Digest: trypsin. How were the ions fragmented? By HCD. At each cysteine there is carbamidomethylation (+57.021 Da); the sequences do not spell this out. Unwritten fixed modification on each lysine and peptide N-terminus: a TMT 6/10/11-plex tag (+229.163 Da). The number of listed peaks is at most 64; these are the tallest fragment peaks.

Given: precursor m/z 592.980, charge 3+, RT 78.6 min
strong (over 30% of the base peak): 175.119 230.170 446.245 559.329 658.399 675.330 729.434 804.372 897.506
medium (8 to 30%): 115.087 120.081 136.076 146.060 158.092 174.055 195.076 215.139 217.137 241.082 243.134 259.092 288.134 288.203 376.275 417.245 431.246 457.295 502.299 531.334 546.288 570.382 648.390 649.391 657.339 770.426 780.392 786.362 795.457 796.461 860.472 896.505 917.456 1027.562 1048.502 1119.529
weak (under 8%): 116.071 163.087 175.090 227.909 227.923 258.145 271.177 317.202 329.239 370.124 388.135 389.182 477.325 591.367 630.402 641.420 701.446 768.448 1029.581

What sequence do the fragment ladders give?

Since the precursor at m/z 592.980 has charge 3+, its neutral mass is 1775.918 Da.

In the y series, reading runs from the C-terminus and begins at water plus a proton (19.018):
y1 175.119: +156.101 = R
y2 288.203: +113.084 = L/I
y3 417.245: +129.042 = E
y4 546.288: +129.043 = E
y5 675.330: +129.042 = E
y6 804.372: +129.042 = E
y7 917.456: +113.084 = L/I
y8 1048.502: +131.046 = M
y9 1119.529: +71.027 = A
Remaining mass between the last y ion and MH+: 657.40 = residues left unassigned

The b ions, taken from the N-terminus, build up from a proton (1.007):
b1 317.202: +316.195 = S with the terminal +229.16
b2 446.245: +129.043 = E
b3 559.329: +113.084 = L/I
b4 658.399: +99.070 = V
b5 729.434: +71.035 = A
b6 860.472: +131.038 = M

It matches SELVAMLEEEELR, which is 1775.918 Da by calculation. Caveat: nothing in these steps tells L from I.

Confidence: 99%
Peak assignments: y1-NH3 158.092 | y1 175.119 | int(EL-CO) 215.139 | tag ion 230.170 | int(EE-H2O) 241.082 | int(EL) 243.134 | int(EE) 259.092 | y2-NH3 271.177 | y2 288.203 | b1 317.202 | int(EEE-H2O) 370.124 | int(EEE) 388.135 | y3 417.245 | b2 446.245 | a3 531.334 | y4 546.288 | b3 559.329 | a4 630.402 | y11-H2O++ 657.339 | b4 658.399 | y5 675.330 | b5 729.434 | y6-H2O 786.362 | y6 804.372 | b6 860.472 | y7 917.456 | y8 1048.502 | y9 1119.529